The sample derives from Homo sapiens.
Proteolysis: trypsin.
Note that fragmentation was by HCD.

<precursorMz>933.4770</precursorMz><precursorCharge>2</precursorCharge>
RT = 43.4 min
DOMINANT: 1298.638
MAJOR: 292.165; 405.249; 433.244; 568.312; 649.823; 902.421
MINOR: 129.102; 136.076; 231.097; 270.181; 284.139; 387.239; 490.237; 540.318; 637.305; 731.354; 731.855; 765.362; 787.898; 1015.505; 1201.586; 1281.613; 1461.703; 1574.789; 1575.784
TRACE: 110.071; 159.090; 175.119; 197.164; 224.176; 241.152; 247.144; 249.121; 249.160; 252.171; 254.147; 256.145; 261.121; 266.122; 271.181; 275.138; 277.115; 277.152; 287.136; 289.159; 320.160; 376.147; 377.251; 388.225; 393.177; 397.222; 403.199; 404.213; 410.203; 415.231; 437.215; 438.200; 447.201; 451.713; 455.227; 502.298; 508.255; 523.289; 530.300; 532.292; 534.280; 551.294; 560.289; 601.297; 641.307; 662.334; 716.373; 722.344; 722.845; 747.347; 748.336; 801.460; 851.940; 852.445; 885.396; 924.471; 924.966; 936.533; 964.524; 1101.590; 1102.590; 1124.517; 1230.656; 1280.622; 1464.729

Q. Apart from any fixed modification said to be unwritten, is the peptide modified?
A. No, nothing to report.

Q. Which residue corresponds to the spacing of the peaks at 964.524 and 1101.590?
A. The residue mass of histidine (H) is 137.059, which matches the gap of 137.066.

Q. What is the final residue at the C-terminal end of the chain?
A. R (arginine).

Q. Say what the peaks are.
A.
mz,ion
175.119,y1
289.159,y2
490.237,y4
637.305,y5
765.362,y6
902.421,y7
451.713,y7^2
1015.505,y8
508.255,y8^2
1201.586,y9
601.297,y9^2
1298.638,y10
649.823,y10^2
1461.703,y11
731.354,y11^2
1574.789,y12
787.898,y12^2
851.940,y13^2
292.165,b2
405.249,b3
568.312,b4
964.524,b7
1101.590,b8
551.294,b8^2
747.347,y6-H2O
748.336,y6-NH3
885.396,y7-NH3
1280.622,y10-H2O
1281.613,y10-NH3
641.307,y10-NH3^2
722.344,y11-H2O^2
722.845,y11-NH3^2
275.138,b2-NH3
387.239,b3-H2O
388.225,b3-NH3
377.251,a3
540.318,a4
936.533,a7
924.471,precursor-H2O^2
924.966,precursor-NH3^2
249.160,internal-LY-CO
256.145,internal-PW-CO
261.121,internal-YP
266.122,internal-HQ
277.152,internal-LY
284.139,internal-PW
397.222,internal-PWI
447.201,internal-YPW
534.280,internal-PWIH
560.289,internal-LYPW
110.071,H immonium
136.076,Y immonium
159.090,W immonium
731.855,y11^2 iso1
852.445,y13^2 iso1
1102.590,b8 iso1
1575.784,y12 iso1

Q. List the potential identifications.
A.
* YKLYPWIHQFSNNR	near certain

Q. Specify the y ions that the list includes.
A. y1, y2, y4, y5, y6, y7, y8, y9, y10, y11, y12 and y13.

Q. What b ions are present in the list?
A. b2, b3, b4, b7 and b8.

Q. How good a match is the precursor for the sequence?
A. Calculated m/z: 933.4759; error: +1.2 ppm.

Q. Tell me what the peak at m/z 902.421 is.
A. It is y7 at m/z 902.421: the last 7 residues (HQFSNNR), charge 1+.